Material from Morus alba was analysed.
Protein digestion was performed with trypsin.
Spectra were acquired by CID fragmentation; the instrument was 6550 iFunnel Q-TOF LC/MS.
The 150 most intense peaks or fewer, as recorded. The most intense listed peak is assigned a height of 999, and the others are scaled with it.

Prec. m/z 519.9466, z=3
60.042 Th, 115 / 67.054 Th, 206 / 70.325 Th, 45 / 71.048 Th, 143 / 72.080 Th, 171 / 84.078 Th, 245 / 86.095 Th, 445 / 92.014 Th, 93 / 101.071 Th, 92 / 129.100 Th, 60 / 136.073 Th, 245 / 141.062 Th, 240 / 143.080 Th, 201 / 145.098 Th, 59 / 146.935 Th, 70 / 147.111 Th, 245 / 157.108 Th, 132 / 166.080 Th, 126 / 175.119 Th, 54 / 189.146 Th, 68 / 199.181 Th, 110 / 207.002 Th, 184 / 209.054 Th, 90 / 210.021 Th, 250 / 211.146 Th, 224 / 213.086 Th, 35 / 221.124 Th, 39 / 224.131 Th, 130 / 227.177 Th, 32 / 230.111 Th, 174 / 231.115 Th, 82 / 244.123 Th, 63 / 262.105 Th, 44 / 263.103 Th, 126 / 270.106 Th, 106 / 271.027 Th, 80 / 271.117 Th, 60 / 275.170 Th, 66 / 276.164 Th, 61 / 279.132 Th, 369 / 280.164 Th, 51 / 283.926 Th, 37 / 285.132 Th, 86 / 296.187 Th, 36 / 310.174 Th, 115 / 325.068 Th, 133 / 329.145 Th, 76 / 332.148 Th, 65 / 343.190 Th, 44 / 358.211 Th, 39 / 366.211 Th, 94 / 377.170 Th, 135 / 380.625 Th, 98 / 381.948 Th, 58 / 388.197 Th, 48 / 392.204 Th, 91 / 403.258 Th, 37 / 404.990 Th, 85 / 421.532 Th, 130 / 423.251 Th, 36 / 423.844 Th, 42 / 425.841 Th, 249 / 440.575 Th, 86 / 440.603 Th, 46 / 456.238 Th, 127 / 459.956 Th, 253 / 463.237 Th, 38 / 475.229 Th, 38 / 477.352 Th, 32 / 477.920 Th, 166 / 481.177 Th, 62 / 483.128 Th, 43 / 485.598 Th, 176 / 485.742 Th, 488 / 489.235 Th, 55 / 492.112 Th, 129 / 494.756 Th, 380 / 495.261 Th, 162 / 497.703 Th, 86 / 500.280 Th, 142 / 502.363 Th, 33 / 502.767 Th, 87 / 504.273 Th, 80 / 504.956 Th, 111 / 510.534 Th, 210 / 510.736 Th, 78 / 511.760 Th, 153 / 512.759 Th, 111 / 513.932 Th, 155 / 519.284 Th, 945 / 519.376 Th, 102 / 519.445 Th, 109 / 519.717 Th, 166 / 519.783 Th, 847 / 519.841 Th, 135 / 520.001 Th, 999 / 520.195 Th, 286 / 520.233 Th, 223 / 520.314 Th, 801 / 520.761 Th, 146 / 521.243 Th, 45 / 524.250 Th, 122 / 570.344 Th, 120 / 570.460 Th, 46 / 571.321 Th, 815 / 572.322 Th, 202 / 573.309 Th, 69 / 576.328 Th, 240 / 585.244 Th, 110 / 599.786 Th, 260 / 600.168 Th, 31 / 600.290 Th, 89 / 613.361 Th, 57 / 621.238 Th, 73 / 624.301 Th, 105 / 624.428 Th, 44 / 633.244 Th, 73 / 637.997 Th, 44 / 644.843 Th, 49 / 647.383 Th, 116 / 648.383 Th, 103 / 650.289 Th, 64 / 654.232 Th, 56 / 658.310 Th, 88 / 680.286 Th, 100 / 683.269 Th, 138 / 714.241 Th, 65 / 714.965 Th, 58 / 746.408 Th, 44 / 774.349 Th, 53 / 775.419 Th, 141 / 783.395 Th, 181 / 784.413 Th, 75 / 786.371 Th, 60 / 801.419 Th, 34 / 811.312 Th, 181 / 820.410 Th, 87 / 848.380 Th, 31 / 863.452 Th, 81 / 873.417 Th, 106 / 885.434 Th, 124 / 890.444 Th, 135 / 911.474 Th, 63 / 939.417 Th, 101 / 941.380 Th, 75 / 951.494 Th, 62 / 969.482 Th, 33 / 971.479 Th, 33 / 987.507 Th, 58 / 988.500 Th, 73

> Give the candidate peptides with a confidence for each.
RTELAPDQASQTIK [0.99]

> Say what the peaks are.
571.321 b5; 485.742 y9-NH3++; 86.095 imm(L/I); 147.111 y1; 576.328 y5; 572.322 b5 isotope; 783.395 b7; 513.932 parent-H2O+++; 500.280 b4; 775.419 y7; 890.444 y8; 456.238 b8++; 647.383 y6; 873.417 y8-NH3; 101.071 imm(Q); 392.204 b7++; 911.474 b8; 987.507 y9; 969.482 y9-H2O

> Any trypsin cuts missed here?
The peptide has 1, after R1.

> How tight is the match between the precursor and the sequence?
+1.4 ppm, based on a calculated m/z of 519.9459.